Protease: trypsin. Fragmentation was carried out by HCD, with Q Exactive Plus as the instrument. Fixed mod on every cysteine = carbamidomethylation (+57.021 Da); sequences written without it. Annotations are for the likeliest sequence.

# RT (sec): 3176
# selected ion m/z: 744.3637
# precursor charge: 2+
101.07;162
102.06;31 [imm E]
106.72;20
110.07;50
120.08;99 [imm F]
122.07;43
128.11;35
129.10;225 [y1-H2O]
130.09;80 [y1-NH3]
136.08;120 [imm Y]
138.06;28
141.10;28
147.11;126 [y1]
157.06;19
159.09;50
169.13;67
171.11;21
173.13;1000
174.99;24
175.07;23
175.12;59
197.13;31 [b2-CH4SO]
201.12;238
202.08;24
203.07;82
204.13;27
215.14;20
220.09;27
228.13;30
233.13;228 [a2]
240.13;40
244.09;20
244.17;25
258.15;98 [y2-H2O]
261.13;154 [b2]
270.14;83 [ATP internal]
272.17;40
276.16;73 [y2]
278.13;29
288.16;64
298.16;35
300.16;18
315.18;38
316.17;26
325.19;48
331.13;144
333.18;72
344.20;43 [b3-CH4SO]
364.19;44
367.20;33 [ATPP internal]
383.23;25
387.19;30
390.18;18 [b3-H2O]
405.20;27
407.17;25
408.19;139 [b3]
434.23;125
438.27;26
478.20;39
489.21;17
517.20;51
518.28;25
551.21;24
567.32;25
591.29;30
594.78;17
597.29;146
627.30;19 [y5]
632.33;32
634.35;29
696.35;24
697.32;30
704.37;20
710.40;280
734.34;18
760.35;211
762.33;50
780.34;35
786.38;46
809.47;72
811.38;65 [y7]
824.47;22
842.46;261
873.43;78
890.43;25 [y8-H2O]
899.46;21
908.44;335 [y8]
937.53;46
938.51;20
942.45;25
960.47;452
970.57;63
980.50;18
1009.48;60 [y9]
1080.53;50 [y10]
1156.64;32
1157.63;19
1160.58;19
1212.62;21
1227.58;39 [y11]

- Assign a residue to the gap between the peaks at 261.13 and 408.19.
  The step is 147.06; phenylalanine (F) has residue mass 147.07 and matches it.

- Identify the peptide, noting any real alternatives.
  #1 M[Oxidation]LFATPPSSTYEK - very high, 99%